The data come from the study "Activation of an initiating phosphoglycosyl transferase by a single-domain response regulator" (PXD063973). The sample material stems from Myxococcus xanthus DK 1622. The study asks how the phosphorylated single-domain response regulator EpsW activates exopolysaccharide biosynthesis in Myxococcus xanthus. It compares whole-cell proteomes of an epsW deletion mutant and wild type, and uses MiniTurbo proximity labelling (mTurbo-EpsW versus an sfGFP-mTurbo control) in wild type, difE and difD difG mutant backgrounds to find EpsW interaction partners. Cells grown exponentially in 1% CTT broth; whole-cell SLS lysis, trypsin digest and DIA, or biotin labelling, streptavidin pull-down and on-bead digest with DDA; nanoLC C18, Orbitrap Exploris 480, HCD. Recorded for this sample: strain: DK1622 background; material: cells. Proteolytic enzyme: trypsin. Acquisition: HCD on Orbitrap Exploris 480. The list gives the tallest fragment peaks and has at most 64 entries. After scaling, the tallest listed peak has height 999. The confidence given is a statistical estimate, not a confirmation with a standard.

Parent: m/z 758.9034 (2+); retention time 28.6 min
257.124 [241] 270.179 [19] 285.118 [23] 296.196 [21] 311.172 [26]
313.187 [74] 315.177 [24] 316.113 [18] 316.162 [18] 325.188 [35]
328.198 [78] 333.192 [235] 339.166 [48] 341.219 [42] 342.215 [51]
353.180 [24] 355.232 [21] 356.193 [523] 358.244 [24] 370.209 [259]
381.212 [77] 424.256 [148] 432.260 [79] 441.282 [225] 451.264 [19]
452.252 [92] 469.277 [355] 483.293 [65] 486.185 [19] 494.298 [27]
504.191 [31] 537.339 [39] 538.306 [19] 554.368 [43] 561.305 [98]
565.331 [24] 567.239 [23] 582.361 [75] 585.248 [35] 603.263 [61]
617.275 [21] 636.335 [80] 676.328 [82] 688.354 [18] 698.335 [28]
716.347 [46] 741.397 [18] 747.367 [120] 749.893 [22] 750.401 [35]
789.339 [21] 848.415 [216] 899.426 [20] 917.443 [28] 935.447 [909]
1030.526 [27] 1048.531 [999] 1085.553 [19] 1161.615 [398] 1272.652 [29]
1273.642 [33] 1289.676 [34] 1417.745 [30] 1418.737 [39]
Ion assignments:
333.192	y2 +WK
432.260	y3 +V
561.305	y4 +E
676.328	y5 +D
747.367	y6 +A
848.415	y7 +T
935.447	y8 +S
1048.531	y9 +I
1161.615	y10 +I
1289.676	y11 +Q
1417.745	y13 +GA
356.193	b4
469.277	b5 +I
582.361	b6 +I
1085.553	b11
316.162	y2-NH3
917.443	y8-H2O
1030.526	y9-H2O
1272.652	y11-NH3
636.335	y11-H2O²⁺
339.166	b4-NH3
451.264	b5-H2O
452.252	b5-NH3
565.331	b6-NH3
328.198	a4
441.282	a5
554.368	a6
749.893	precursor-H2O²⁺
257.124	internal GAQ
313.187	internal AQI
316.113	internal ADE
355.232	internal QII
370.209	internal GAQI
750.401	precursor-H2O²⁺ 13C
1418.737	y13 13C
Matches:
- VGAQIISTADEVWK [very strong]
Calculated monoisotopic mass: 1515.7933 Da; Matched intensity: 84%; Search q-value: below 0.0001; Protein: Alanine dehydrogenase (ald, Q1D4V2); Organism: Myxococcus xanthus; Precursor neutral mass: 1515.792 Da; Order not shown by the fragments: G2-A3, W13-K14